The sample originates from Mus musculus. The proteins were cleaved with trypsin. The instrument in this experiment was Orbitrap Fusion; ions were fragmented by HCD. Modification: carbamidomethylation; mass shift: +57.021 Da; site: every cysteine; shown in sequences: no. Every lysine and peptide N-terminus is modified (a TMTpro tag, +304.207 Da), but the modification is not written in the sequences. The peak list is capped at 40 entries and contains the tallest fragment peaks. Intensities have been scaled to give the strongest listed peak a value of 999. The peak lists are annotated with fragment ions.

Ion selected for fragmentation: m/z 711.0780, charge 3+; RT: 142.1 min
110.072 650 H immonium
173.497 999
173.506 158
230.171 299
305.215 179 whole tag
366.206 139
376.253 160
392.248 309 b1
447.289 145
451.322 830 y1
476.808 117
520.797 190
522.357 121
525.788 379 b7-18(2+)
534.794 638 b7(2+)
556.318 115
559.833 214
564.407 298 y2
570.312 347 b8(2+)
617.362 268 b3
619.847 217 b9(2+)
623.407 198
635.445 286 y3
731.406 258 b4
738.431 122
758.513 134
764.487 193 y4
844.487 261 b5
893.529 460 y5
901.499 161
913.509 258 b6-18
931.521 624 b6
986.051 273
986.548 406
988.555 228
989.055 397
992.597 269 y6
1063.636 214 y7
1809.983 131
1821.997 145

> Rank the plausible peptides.
SPQNLSHAVEEALK
Estimated probability: 90%

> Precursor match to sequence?
Expected m/z 711.0716; deviation +9.0 ppm.